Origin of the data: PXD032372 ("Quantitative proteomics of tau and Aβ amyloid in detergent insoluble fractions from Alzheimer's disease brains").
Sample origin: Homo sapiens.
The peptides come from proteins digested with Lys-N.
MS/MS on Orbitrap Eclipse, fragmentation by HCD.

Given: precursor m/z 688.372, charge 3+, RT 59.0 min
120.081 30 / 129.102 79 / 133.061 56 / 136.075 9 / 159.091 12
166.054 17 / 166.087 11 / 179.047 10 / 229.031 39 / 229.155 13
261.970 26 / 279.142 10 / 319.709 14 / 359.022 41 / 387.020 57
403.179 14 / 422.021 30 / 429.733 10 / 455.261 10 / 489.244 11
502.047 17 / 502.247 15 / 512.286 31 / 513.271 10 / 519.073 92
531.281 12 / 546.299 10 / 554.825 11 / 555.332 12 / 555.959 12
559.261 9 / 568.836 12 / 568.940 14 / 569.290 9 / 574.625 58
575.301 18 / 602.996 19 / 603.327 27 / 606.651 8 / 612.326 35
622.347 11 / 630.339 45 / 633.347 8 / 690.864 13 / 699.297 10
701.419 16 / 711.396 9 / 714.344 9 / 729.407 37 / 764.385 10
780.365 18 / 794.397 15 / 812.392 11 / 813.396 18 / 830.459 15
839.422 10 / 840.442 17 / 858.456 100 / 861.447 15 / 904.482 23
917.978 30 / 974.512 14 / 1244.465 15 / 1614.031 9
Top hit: KKRGAPPSSNIEDFHGLLP 99%
Modifications: none | Formula: C92H147N27O27 | Monoisotopic mass: 2062.0960 Da | Bond coverage: 11 of 18 | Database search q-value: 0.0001 | Residues the ladder does not order: R3-P6, P7-S9, H15-G16
Matched peaks:
120.081 30 = imm. F / 129.102 79 = b2(2+) / 133.061 56 = none / 136.075 9 = none / 159.091 12 = none
166.054 17 = none / 166.087 11 = none / 179.047 10 = none / 229.031 39 = none / 229.155 13 = y2
261.970 26 = none / 279.142 10 = none / 319.709 14 = b6(2+) / 359.022 41 = none / 387.020 57 = none
403.179 14 = none / 422.021 30 = none / 429.733 10 = none / 455.261 10 = b9(2+) / 489.244 11 = none
502.047 17 = none / 502.247 15 = none / 512.286 31 = b10(2+) / 513.271 10 = none / 519.073 92 = none
531.281 12 = none / 546.299 10 = none / 554.825 11 = none / 555.332 12 = none / 555.959 12 = none
559.261 9 = none / 568.836 12 = b11(2+) / 568.940 14 = none / 569.290 9 = y10-NH3(2+) / 574.625 58 = none
575.301 18 = none / 602.996 19 = none / 603.327 27 = none / 606.651 8 = none / 612.326 35 = none
622.347 11 = none / 630.339 45 = none / 633.347 8 = b12(2+) / 690.864 13 = b13(2+) / 699.297 10 = none
701.419 16 = none / 711.396 9 = none / 714.344 9 = none / 729.407 37 = none / 764.385 10 = b14(2+)
780.365 18 = none / 794.397 15 = none / 812.392 11 = none / 813.396 18 = none / 830.459 15 = none
839.422 10 = none / 840.442 17 = none / 858.456 100 = none / 861.447 15 = b16(2+) / 904.482 23 = none
917.978 30 = b17(2+) / 974.512 14 = b18(2+) / 1244.465 15 = none / 1614.031 9 = none